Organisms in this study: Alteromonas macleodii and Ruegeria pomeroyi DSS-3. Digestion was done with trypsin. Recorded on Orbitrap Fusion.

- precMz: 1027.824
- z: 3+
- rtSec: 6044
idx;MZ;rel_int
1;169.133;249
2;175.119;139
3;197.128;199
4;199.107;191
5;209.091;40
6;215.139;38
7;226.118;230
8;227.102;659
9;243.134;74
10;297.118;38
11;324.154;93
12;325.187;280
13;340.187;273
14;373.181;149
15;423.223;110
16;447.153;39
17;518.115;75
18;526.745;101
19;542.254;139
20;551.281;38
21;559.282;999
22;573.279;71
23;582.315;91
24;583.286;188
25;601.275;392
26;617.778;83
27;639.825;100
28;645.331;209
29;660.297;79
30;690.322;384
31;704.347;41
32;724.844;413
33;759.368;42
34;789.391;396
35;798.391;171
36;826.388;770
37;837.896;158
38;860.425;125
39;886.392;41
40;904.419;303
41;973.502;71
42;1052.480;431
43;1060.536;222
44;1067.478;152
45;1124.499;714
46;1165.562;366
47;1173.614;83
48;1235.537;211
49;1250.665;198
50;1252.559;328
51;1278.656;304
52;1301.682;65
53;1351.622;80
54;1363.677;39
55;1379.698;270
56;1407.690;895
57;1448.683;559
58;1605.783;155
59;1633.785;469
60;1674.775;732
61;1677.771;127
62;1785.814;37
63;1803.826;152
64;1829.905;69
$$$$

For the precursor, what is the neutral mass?
Take the m/z, subtract 1.00728, multiply what remains by 3, and you get 3080.450 Da.

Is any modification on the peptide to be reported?
No, none.

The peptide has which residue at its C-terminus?
R (arginine).

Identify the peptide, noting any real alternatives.
RSEPMPQPELIEPEPVQGYDVMPGTER
P(correct): 99%

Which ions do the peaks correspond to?
559.282 y5
1407.690 b12
826.388 b7
1674.775 y15
1124.499 y10
227.102 internal-EP
1448.683 y13
1633.785 b14
1052.480 b9
724.844 y13^2
789.391 y7
601.275 b5
690.322 y6
1165.562 b10
1252.559 y11
1278.656 b11
904.419 y8
325.187 internal-PVQ
340.187 internal-PEL
1379.698 a12
169.133 internal-PV-CO
226.118 internal-PQ
1235.537 y11-NH3
197.128 internal-PV
199.107 internal-EP-CO
583.286 b10^2
798.391 a7
837.896 y15^2
1605.783 a14
1803.826 y16
1067.478 y9
373.181 b3
542.254 y5-NH3
175.119 y1
423.223 internal-PEPV
526.745 b9^2
639.825 b11^2
324.154 internal-PEP
582.315 internal-PELIE
617.778 y11-H2O^2
1351.622 y12
660.297 internal-PVQGYD
243.134 internal-EL
573.279 a5
1829.905 b16
704.347 b12^2
209.091 internal-EP-H2O
215.139 internal-EL-CO
551.281 internal-PEPVQ
1785.814 y16-H2O

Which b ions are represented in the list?
b3, b5, b7, b9, b10, b11, b12, b14 and b16.

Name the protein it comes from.
DNA translocase FtsK (SPO3416, Q5LMZ6, Ruegeria pomeroyi), residues 286 to 312.

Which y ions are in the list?
y1, y5, y6, y7, y8, y9, y10, y11, y12, y13, y15 and y16.